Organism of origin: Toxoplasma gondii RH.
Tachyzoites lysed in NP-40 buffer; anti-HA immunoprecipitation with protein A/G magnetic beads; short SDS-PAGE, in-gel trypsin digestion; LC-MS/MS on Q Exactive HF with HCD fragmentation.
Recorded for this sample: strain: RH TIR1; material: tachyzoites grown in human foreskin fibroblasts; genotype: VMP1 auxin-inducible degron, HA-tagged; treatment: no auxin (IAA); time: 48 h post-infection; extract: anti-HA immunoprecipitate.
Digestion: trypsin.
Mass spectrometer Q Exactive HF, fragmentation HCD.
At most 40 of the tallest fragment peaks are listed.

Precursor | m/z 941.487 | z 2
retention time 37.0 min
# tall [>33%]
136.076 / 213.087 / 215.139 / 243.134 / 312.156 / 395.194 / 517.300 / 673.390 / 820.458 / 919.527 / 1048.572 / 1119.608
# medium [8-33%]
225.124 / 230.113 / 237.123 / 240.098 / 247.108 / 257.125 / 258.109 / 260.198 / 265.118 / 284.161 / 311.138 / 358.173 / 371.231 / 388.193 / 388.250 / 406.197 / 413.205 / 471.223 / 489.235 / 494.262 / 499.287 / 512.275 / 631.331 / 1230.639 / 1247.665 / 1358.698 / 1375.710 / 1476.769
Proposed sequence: ELYTQQAEVFGVEQLK (0.99)
Modified residues: none; Elemental formula: C85H132N20O28; Theoretical neutral mass: 1880.9520 Da; Intensity explained: 74%; Cleavages seen: 11 of 15; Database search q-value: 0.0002; Neutral mass: 1880.959 Da; Stretches of unproven order: E1-L2, G11-V12, E13-Q14, L15-K16
Peak labels:
m/z 260.198: y(2)
m/z 517.300: y(4)
m/z 673.390: y(6)
m/z 820.458: y(7)
m/z 919.527: y(8)
m/z 1048.572: y(9)
m/z 1119.608: y(10)
m/z 1247.665: y(11)
m/z 1375.710: y(12)
m/z 1476.769: y(13)
m/z 243.134: b(2)
m/z 406.197: b(3)
m/z 371.231: y(3)-NH3
m/z 499.287: y(4)-H2O
m/z 1230.639: y(11)-NH3
m/z 1358.698: y(12)-NH3
m/z 225.124: b(2)-H2O
m/z 489.235: b(4)-H2O
m/z 215.139: a(2)
m/z 230.113: int. TQ
m/z 237.123: int. YT-CO
m/z 240.098: int. EQ-H2O
m/z 247.108: int. YT-H2O
m/z 257.125: int. QQ
m/z 258.109: int. EQ
m/z 265.118: int. YT
m/z 358.173: int. TQQ
m/z 136.076: imm Y